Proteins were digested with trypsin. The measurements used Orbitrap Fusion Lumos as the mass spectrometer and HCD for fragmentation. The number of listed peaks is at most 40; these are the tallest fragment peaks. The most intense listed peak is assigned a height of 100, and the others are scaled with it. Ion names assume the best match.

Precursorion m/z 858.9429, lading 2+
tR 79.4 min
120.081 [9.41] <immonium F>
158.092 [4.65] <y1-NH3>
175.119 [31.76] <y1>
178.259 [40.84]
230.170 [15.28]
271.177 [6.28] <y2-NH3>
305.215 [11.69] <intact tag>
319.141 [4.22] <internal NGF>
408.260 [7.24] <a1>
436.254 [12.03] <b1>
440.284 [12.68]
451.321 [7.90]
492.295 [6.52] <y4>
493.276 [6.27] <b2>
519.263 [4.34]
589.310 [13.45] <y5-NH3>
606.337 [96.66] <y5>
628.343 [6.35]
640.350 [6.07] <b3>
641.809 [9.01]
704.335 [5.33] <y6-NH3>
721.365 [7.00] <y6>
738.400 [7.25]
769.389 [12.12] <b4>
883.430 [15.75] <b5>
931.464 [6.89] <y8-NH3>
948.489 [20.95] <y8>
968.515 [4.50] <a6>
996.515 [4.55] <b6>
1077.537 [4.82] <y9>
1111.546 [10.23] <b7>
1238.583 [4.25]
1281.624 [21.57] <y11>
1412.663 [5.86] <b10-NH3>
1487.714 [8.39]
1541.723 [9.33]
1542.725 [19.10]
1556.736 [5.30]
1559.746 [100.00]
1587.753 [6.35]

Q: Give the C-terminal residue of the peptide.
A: R, arginine.

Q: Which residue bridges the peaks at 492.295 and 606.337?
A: It works out to 114.042, which fits asparagine (N) (residue mass 114.043).

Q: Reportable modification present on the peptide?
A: Yes - a TMTpro tag on the N-terminus.

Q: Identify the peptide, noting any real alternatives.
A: (+304.21)-MGFENIDNGFLR
Probability: 0.99

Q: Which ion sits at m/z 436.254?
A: The peak at m/z 436.254 is b1: the first residue (M), charge 1+.